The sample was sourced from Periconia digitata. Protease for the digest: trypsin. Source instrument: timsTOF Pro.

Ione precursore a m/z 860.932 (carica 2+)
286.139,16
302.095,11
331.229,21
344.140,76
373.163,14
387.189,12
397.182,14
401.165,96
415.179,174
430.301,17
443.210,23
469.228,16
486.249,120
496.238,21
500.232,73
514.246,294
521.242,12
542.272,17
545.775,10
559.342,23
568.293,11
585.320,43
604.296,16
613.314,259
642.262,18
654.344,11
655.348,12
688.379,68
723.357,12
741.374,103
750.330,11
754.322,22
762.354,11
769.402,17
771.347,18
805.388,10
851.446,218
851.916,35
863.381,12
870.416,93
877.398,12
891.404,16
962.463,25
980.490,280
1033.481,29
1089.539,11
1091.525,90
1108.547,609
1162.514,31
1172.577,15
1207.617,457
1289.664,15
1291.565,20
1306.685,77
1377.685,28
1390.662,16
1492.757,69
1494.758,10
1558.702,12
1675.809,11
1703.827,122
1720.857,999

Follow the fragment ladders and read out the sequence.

The precursor is at m/z 860.932, its charge is 2+, and its neutral mass is 1719.849 Da.

The y ions, taken from the C-terminus, build up from water plus a proton (19.018):
y 331.229: +312.211 = perhaps R + R
y 430.301: +99.072 = V
y 559.342: +129.041 = E
y 688.379: +129.037 = E
y 851.446: +163.067 = Y
y 980.490: +129.044 = E
y 1108.547: +128.057 = Q
y 1207.617: +99.070 = V
y 1306.685: +99.068 = V
y 1492.757: +186.072 = a gap that may be W, or A + D, or E + G (this step gives no order)
From the final y ion to the whole peptide (MH+): 228.10 = a gap that may be D + L/I, or E + V, or M + P, or N + N (this step gives no order)

b series | from N-terminus | start H+ (1.007):
b 344.140: +343.133 = a stretch of undetermined residues
b 415.179: +71.039 = A
b 514.246: +99.067 = V
b 613.314: +99.068 = V
b 741.374: +128.060 = Q
b 870.416: +129.042 = E
b 1033.481: +163.065 = Y
b 1162.514: +129.033 = E
b 1291.565: +129.051 = E

Joining the ladders at b 344.140 and y 1492.757: 115.03 = D

What the steps support is (228.10 Da)DAVVQEYEEV(312.211 Da); they leave the rest open.

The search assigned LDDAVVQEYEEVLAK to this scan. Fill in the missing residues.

228.10: LD, 228.111 by calculation
312.211: LAK, 312.216 by calculation
Its calculated mass is 1719.857 Da, and the precursor gives 1719.849.

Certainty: confident
Fragment matches: 286.139 DAV internal | 302.095 DDA internal | 331.229 y_3 | 344.140 b_3 | 401.165 DDAV internal | 415.179 b_4 | 430.301 y_4 | 496.238 b_5-H2O | 514.246 b_5 | 545.775 y_9-H2O++ | 559.342 y_5 | 585.320 a_6 | 613.314 b_6 | 688.379 y_6 | 723.357 b_7-H2O | 741.374 b_7 | 851.446 y_7 | 851.916 prec-H2O++ | 870.416 b_8 | 980.490 y_8 | 1033.481 b_9 | 1091.525 y_9-NH3 | 1108.547 y_9 | 1162.514 b_10 | 1207.617 y_10 | 1289.664 y_11-NH3 | 1291.565 b_11 | 1306.685 y_11 | 1492.757 y_13 | 1720.857 prec